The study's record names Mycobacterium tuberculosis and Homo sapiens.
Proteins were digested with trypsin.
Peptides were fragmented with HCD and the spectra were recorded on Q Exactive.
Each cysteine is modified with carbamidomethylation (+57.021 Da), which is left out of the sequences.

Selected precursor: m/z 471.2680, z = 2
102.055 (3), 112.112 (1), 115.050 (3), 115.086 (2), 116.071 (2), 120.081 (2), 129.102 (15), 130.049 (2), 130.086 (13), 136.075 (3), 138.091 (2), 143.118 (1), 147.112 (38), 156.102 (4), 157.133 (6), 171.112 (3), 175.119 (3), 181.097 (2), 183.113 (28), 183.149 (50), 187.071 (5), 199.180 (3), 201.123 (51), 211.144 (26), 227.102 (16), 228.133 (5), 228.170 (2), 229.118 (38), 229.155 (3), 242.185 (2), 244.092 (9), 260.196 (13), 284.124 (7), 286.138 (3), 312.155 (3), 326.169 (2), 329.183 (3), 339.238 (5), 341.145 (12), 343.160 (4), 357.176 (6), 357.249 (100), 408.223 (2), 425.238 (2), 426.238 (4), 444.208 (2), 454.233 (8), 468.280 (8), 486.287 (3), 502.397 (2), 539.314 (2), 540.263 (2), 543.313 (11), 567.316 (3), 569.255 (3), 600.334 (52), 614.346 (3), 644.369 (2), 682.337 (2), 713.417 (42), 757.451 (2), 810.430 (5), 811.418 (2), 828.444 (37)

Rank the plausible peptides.
  IDLGGEPIK, probability 99%

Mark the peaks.
immonium E at 102.055 | GG internal at 115.050 | y1-H2O at 129.102 | y1-NH3 at 130.086 | LG-CO internal at 143.118 | y1 at 147.112 | LG internal at 171.112 | PI-CO internal at 183.149 | GE internal at 187.071 | a2 at 201.123 | PI internal at 211.144 | EP internal at 227.102 | LGG internal at 228.133 | b2 at 229.118 | y2-H2O at 242.185 | GGE internal at 244.092 | y2 at 260.196 | GEP internal at 284.124 | DLG internal at 286.138 | y3-H2O at 339.238 | GGEP internal at 341.145 | DLGG internal at 343.160 | LGGE internal at 357.176 | y3 at 357.249 | y4-H2O at 468.280 | y4 at 486.287 | y5 at 543.313 | y6 at 600.334 | b7 at 682.337 | y7 at 713.417 | y8-H2O at 810.430 | y8-NH3 at 811.418 | y8 at 828.444

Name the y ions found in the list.
y1, y2, y3, y4, y5, y6, y7 and y8.

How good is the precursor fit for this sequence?
The deviation from the calculated m/z of 471.2687 is -1.6 ppm.

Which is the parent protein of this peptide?
Pancreatic alpha-amylase (AMY2A, P04746, Homo sapiens), residues 250 to 258; number of other genes with the same peptide: 2.

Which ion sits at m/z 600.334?
The m/z 600.334 peak is y6, meaning the last 6 residues (GGEPIK), charge 1+.